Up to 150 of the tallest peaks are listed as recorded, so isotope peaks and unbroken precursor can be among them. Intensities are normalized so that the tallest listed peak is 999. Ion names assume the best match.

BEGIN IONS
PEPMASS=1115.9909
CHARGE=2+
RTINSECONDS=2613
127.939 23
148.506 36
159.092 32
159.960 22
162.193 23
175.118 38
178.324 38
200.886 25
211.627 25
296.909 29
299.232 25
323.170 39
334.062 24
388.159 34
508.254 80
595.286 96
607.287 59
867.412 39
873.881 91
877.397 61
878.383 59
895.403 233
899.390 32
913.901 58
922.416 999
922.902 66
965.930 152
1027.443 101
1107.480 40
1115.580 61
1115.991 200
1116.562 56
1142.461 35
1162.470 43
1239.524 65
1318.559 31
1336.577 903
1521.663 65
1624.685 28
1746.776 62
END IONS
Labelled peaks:
  175.118 y1+
  607.287 y5+
  899.390 y7+
  1027.443 y8+
  1142.461 y9+
  1239.524 y10+
  1336.577 y11+
  1521.663 y13+
  1746.776 y15+
  873.881 y15++
  922.416 y16++
  965.930 y17++
  388.159 b3+
  895.403 b8+
  1624.685 b14+
  1318.559 y11-H2O+
  913.901 y16-NH3++
  877.397 b8-H2O+
  878.383 b8-NH3+
  867.412 a8+
  1107.480 precursor-NH3++
  1115.991 precursor++
  323.170 int(PPQ)
  159.092 immonium W
Match: WNSPPQGQPPDQEYGPYDR (almost certain)
Chemical formula: C99H135N27O33 | Mass error: -1.9 ppm | Cleavages seen: 11 of 18 | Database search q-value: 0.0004 | Protein match: GYF domain-containing protein (FGENESH: predicted gene_7.348, A0A0K3CHJ1) | Organism: Rhodotorula toruloides

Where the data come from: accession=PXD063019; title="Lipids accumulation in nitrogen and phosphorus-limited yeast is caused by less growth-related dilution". Species listed for the study: Yarrowia lipolytica and Rhodotorula toruloides. Experimental condition: strain: IFO0880; material: cells; method: label-free data-dependent acquisition, Orbitrap Fusion Lumos. Digest: trypsin. The experiment used HCD for fragmentation.